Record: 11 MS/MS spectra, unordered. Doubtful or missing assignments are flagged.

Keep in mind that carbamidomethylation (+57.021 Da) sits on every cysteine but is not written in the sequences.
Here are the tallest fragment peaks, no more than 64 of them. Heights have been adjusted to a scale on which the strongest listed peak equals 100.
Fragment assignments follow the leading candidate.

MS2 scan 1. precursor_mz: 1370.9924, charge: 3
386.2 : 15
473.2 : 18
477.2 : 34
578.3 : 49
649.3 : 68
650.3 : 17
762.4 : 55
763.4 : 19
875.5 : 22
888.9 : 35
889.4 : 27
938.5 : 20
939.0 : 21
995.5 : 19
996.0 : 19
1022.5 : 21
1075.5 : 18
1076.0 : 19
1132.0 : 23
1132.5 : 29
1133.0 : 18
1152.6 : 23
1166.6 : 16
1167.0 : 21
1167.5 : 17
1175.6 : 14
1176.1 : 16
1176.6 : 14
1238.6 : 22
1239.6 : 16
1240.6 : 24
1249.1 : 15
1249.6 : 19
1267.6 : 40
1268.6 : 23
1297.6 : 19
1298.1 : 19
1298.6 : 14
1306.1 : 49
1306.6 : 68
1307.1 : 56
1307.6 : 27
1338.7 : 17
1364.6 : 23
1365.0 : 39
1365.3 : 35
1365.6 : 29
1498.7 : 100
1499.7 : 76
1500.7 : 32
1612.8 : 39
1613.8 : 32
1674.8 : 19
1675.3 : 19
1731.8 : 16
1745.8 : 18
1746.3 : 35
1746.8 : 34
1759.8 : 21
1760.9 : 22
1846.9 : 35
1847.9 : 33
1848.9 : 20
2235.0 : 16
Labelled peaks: nothing assigned
Leading candidate: unknown

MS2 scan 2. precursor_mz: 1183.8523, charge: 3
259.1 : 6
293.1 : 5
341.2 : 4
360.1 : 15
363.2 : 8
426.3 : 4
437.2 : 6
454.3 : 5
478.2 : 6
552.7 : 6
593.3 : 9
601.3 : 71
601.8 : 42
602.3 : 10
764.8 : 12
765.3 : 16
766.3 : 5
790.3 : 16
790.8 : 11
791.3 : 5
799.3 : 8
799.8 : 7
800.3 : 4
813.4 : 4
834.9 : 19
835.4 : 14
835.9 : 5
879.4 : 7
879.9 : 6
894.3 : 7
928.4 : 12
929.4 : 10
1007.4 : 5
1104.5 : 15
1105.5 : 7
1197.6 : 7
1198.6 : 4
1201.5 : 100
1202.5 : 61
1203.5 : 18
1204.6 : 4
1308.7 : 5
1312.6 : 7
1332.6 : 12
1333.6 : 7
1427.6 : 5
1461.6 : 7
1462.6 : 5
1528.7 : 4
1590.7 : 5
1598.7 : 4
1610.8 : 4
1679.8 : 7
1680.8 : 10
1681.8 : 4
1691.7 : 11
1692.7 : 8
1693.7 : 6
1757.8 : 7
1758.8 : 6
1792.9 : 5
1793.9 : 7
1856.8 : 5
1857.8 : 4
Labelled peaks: nothing assigned
Leading candidate: unidentified

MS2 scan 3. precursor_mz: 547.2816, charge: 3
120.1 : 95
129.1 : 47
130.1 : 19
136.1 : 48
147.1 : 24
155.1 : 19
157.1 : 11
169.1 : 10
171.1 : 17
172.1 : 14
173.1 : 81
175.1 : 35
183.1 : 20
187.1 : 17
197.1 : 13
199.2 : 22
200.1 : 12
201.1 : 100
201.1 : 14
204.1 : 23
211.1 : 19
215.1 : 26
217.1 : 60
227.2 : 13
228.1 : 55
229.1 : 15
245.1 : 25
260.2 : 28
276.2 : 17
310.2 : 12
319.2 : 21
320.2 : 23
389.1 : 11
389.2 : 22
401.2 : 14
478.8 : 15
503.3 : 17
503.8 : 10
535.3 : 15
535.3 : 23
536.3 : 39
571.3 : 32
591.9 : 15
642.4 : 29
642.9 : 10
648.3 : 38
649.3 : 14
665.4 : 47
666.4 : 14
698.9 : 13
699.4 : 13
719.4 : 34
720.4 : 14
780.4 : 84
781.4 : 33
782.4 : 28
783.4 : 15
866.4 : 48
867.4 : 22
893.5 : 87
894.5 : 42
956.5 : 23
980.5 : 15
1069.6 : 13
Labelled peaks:
175.1 y1+ +R
228.1 y3++ +IS[Phospho]
780.4 y6+ +PDI
893.5 y7+ +L
503.8 y8++ +L
642.4 y10++ +YN
698.9 y11++ +I
956.5 b9+
478.8 b9++
536.3 b10++ +D
157.1 y1-H2O+
155.1 b2-NH3+
215.1 a3+
136.1 imm(Y)
781.4 y6+ iso1
894.5 y7+ iso1
Leading candidate: GNAIYNLLPDIIS[Phospho]R selected as M+1
Match probability: 90%
Runners-up: none
Modifications: phosphorylation on S13
Chemical formula: C70H116N19O24P
From protein: Condensin complex subunit 1 (NCAPD2, Q15021)
Location: 1160-1173
Residues the ladder does not order: G1-A3, Y5-N6, I12-S13

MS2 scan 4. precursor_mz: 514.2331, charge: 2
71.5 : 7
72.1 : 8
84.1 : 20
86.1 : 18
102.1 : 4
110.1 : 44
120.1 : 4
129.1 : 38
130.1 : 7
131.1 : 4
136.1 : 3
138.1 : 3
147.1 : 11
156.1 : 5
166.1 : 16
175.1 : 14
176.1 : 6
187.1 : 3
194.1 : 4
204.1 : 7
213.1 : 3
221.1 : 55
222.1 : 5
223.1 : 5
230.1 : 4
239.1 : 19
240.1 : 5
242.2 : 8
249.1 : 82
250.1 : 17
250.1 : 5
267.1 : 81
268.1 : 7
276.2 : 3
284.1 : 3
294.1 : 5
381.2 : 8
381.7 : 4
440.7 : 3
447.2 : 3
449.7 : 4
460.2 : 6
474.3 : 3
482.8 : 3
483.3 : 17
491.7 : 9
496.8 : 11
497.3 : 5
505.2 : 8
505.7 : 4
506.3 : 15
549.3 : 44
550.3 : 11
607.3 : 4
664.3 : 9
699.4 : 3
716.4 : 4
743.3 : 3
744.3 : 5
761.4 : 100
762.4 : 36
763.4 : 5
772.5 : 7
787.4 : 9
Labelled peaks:
147.1 y1+ +K
284.1 y2+ +H
381.2 y3+ +P
664.3 y6+ +SVP
761.4 y7+ +P
267.1 b2+ +[Acetyl]-GS[Phospho]
129.1 y1-H2O+
743.3 y7-H2O+
249.1 b2-H2O+
549.3 b6-H3PO4+
239.1 a2+
110.1 imm(H)
762.4 y7+ iso1
Leading candidate: [Acetyl]-GS[Phospho]PSVPPHK
Match probability: 85%
Runners-up: another sequence or form [15%]
Modifications: acetylation on the N-terminus and phosphorylation on S2
Chemical formula: C42H67N12O16P
Error: -1.9 ppm
Residues the ladder does not order: G1-S2, S4-P6

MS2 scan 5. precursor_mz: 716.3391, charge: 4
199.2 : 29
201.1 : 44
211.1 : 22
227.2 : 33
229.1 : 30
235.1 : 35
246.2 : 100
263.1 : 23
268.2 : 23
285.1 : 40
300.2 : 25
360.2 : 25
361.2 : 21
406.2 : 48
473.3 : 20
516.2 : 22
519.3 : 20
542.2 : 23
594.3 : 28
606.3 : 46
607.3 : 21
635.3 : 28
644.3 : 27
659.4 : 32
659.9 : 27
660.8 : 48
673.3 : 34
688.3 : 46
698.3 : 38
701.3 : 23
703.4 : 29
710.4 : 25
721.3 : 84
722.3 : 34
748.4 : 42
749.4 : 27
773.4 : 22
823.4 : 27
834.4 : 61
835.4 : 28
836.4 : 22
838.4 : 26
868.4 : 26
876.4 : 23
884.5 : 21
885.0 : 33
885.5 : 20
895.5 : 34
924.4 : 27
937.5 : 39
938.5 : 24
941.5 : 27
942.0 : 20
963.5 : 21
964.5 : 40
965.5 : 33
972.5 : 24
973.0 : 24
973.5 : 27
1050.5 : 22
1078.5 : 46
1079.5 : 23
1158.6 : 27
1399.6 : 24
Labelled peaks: nothing assigned
Leading candidate: no reliable match

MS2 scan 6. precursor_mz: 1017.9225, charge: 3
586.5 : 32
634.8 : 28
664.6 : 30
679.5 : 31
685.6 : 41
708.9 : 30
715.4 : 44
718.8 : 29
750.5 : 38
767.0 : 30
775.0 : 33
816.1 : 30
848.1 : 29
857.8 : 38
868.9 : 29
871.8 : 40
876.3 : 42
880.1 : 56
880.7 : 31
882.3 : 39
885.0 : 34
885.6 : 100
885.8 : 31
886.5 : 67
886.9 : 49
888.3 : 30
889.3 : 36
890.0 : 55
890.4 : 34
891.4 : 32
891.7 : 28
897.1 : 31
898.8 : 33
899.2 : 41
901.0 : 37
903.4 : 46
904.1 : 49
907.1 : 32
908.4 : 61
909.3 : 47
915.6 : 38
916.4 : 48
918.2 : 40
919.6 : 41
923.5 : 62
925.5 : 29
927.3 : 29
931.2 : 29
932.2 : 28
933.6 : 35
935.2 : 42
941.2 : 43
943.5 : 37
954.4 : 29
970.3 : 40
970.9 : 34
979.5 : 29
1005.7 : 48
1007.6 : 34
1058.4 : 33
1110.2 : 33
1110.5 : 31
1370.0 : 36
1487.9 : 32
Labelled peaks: nothing assigned
Leading candidate: unknown

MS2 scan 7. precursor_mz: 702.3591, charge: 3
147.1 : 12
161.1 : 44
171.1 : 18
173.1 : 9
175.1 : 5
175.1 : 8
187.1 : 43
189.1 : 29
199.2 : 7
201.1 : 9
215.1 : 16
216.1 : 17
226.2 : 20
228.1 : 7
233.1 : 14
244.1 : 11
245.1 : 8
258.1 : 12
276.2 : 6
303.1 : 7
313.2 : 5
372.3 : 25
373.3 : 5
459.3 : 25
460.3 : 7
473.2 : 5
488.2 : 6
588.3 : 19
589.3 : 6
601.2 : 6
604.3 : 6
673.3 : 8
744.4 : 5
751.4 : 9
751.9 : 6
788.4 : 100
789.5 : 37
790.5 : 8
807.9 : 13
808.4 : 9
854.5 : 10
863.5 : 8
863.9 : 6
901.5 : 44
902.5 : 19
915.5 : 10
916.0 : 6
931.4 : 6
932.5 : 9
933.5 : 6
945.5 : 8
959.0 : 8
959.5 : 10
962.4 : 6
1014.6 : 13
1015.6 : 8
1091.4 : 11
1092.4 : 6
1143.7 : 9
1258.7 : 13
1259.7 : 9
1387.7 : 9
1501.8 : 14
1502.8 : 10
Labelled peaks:
175.1 y1+ +R
303.1 y2+ +K
244.1 y4++ +LA
788.4 y7+ +MLG
588.3 y15+++
215.1 b2+ +TL
932.5 b7+
901.5 b16++
915.5 b7-NH3+
187.1 a2+
789.5 y7+ iso1
933.5 b7+ iso1
Leading candidate: TLKT[Phospho]NT[Phospho]IGTLNMLGLAKR
Match probability: 40%
Runners-up: T[Phospho]LKT[Phospho]NTIGTLNMLGLAKR [30%]; TLKT[Phospho]NTIGT[Phospho]LNMLGLAKR [20%]; TLKTNT[Phospho]IGT[Phospho]LNMLGLAKR [5%]
Same sequence; the site is what is uncertain.
From protein: UDP-glucuronic acid decarboxylase 1 (UXS1, Q8NBZ7)
Location: 175-192

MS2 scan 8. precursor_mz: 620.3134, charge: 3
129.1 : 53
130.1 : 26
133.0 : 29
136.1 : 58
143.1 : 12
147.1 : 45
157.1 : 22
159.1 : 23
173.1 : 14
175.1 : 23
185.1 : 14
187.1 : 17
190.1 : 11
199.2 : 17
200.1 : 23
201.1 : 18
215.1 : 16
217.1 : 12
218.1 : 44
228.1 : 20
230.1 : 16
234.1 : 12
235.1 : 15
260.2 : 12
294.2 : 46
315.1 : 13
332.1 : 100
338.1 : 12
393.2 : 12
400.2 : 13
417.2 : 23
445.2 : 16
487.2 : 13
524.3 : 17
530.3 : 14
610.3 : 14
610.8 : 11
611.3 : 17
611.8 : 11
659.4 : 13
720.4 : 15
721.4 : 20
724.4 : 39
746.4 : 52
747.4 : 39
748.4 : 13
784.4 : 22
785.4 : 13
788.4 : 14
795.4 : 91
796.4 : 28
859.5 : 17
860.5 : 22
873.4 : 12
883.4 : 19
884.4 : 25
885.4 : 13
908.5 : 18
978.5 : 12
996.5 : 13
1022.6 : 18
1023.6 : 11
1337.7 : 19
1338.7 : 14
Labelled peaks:
147.1 y1+ +K
260.2 y2+ +I
487.2 y4+ +RA
795.4 y13++
136.1 b2++ +RI
417.2 b3+ +F
746.4 y13-H3PO4++
129.1 a1+ or y1-H2O+
400.2 b3-NH3+ or b6++
Leading candidate: RIFAT[Phospho]ESLNMERAIK
Match probability: 50%
Runners-up: RIFATES[Phospho]LNMERAIK [50%]
Same sequence; the site is what is uncertain.

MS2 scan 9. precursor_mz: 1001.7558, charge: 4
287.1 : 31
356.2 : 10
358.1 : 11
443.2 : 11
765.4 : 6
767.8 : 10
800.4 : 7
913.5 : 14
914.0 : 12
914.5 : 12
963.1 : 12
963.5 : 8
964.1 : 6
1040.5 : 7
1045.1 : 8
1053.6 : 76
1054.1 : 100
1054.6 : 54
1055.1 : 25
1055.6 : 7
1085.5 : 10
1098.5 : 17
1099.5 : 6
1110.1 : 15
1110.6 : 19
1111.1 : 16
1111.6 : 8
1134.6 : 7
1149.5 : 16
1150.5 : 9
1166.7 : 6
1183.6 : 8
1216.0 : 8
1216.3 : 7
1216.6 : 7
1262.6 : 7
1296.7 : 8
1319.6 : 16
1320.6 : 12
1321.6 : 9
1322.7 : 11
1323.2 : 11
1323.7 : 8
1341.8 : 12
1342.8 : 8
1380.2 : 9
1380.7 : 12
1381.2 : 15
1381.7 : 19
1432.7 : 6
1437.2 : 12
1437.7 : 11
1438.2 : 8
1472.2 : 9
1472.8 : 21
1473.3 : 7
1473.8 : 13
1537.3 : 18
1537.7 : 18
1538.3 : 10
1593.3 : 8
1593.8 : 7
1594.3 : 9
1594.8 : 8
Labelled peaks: nothing assigned
Leading candidate: not identified

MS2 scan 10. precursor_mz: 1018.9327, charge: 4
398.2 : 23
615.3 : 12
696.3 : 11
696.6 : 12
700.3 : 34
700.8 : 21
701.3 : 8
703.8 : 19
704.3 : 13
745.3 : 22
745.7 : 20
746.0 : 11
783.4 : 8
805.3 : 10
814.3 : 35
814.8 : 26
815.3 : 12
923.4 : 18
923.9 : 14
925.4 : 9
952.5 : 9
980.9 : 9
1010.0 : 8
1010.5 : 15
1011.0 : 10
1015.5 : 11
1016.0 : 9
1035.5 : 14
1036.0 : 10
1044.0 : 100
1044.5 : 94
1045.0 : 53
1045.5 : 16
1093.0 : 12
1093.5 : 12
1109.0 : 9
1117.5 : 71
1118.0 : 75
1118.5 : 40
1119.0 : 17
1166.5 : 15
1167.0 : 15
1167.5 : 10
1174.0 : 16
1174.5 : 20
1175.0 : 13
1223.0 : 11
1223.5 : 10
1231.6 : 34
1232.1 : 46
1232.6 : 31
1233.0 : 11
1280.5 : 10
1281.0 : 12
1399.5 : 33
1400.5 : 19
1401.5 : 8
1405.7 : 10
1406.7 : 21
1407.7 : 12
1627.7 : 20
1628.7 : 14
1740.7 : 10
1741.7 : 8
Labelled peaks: nothing assigned
Leading candidate: none found

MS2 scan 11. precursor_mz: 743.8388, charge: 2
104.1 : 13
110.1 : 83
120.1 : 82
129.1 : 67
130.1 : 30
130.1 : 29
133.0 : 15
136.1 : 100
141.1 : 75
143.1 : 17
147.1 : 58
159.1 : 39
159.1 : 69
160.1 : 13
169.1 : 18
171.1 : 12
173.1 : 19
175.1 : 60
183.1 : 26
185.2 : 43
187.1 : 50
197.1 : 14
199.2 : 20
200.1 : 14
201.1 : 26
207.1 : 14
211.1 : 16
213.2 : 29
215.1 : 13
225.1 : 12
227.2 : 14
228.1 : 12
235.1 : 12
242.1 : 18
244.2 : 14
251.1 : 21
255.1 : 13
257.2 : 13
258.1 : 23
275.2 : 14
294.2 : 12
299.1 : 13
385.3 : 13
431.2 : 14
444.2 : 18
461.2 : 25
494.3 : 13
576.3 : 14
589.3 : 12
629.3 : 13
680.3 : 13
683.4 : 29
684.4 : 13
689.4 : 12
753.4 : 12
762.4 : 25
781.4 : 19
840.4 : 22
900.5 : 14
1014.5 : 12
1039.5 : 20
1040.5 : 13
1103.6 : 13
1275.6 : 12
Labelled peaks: nothing assigned
Leading candidate: unidentified

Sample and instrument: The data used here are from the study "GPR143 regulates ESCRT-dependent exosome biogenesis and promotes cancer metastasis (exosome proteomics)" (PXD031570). Species of origin: Homo sapiens. The experiment used Q Exactive as its mass spectrometer. Fragment m/z values are accurate only to about 0.5.